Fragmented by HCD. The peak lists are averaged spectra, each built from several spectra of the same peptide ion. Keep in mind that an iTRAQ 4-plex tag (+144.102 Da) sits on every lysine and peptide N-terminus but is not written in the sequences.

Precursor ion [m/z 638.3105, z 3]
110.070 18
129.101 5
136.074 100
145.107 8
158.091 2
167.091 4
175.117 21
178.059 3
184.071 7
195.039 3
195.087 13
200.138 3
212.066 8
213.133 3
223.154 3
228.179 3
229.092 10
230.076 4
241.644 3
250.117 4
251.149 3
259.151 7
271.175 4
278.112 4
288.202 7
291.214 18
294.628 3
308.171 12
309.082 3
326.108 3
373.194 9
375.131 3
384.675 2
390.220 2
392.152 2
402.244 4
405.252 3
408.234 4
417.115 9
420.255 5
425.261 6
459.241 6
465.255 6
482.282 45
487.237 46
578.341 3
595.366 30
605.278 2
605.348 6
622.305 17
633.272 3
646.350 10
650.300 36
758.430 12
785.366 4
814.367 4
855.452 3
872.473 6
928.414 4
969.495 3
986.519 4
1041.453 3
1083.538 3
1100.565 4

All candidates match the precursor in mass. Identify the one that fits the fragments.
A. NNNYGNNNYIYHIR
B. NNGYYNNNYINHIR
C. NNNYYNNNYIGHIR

NNNYYNNNYIGHIR, labeled C.

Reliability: almost certain, 99%
Ions assigned: imm(H) 110.070, imm(Y) 136.074, whole tag 145.107, y1-NH3+ 158.091, internal GH-CO 167.091, y1+ 175.117, internal GH 195.087, y3++ 213.133, internal HI-CO 223.154, internal NN 229.092, y4++ 241.644, internal NY-CO 250.117, internal HI 251.149, b1+ 259.151, y2-NH3+ 271.175, internal NY 278.112, y2+ 288.202, internal IGH 308.171, b2+ 373.194, internal NNY 392.152, y3-NH3+ 408.234, y3+ 425.261, a3+ 459.241, y4-NH3+ 465.255, y4+ 482.282, b3+ 487.237, y5-NH3+ 578.341, y5+ 595.366, a4+ 622.305, b4-NH3+ 633.272, b4+ 650.300, y6+ 758.430, y7-NH3+ 855.452, y7+ 872.473, y8-NH3+ 969.495, y8+ 986.519, b7+ 1041.453, y9-NH3+ 1083.538, y9+ 1100.565